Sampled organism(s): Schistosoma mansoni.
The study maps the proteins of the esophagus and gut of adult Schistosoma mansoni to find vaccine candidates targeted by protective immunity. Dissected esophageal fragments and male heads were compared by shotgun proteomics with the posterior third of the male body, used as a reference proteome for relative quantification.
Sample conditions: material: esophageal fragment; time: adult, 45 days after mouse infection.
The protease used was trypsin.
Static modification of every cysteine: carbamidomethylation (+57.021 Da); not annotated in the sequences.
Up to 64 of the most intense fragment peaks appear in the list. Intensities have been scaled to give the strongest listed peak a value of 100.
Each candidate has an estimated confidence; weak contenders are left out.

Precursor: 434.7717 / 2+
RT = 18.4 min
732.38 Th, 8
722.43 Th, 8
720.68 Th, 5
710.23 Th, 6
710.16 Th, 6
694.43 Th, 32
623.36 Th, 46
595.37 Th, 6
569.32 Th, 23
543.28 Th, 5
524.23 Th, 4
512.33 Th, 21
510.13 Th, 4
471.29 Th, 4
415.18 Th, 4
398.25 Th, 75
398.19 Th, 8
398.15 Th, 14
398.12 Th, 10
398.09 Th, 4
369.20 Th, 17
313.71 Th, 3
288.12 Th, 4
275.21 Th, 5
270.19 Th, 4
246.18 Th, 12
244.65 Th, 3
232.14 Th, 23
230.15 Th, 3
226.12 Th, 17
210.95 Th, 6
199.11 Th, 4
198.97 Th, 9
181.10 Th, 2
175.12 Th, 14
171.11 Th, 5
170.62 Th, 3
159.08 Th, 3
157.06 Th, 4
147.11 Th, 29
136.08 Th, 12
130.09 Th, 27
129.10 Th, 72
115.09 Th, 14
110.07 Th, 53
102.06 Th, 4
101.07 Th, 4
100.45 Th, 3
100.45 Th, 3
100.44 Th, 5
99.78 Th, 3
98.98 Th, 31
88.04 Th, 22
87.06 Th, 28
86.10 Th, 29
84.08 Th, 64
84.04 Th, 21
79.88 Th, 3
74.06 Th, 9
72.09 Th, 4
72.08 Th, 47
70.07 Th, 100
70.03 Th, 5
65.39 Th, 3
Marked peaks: 147.11: y1 +K, 246.18: y2 +V, 471.29: y4 +PQ, 270.19: b2 +RL, 398.25: b3 +Q, 623.36: b5 +PQ, 722.43: b6 +V, 129.10: y1-18, 130.09: y1-17, 595.37: a5, 694.43: a6, 70.07: imm(P), 72.08: imm(V), 84.04: imm(Q-17), 84.08: imm(K-17), 86.10: imm(L/I), 101.07: imm(Q)
Putative IDs:
- RLQPQVK	70%